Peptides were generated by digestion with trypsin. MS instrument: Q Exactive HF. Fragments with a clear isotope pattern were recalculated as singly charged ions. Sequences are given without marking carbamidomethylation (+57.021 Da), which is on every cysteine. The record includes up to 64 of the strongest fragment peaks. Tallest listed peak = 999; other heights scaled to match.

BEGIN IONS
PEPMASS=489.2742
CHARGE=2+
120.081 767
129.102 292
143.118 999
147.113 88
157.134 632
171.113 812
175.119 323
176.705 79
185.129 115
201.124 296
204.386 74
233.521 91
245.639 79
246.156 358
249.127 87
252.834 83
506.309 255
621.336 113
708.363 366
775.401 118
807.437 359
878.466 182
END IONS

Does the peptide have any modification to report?
Negative.

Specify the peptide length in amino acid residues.
A total of 9 residues.

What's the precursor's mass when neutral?
Taking the proton mass 1.00728 off the m/z and then multiplying by 2 gives 976.534 Da.

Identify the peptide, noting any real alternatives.
VAVSDALFR
ID confidence: 99%
Could also be: none in contention

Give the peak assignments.
m/z 120.081: imm. F
m/z 143.118: a2
m/z 157.134: internal-AL-CO
m/z 171.113: b2
m/z 175.119: y1
m/z 185.129: internal-AL
m/z 506.309: y4
m/z 621.336: y5
m/z 708.363: y6
m/z 807.437: y7
m/z 878.466: y8

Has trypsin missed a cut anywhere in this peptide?
No.